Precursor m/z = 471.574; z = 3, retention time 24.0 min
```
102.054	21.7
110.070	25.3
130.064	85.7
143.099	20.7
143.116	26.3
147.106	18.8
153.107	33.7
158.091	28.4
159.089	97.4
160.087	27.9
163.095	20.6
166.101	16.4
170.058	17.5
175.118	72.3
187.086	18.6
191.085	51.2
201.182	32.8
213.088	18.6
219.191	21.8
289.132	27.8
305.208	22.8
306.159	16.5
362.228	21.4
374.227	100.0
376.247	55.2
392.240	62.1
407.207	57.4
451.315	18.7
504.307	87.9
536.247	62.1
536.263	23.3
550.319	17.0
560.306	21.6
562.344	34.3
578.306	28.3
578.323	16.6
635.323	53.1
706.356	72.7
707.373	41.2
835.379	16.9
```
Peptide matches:
1. [+304.2054]-SWEAVETMR | very high, 99%
Modifications: an iTRAQ 8-plex tag on the N-terminus | Chemical formula: C54[13C]7H97N16[15N]O19S | Calculated monoisotopic mass: 1411.7073 Da | Matched intensity: 44% | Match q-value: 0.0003 | Protein: Aminotransferase (TEU_00135, A0A097QQV8) | Residues: 287-295 | Organism: Thermococcus eurythermalis | Observed mass: 1411.700 Da
Explained peaks: 102.054 is imm. E | 158.091 is y1-NH3 | 159.089 is imm. W | 175.118 is y1 | 289.132 is y2-NH3 | 306.159 is y2 | 392.240 is b1 | 407.207 is y3 | 536.247 is y4 | 550.319 is a2 | 560.306 is b2-H2O | 578.323 is b2 | 635.323 is y5 | 706.356 is y6 | 707.373 is b3

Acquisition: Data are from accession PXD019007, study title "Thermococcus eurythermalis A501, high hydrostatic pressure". The sample was prepared from Thermococcus eurythermalis. Conditions of this sample: strain: A501; material: cells; medium: Thermococcales rich medium; genome: CP008887-CP008888. Protease for the digest: trypsin. Instrument for these spectra: TripleTOF 5600.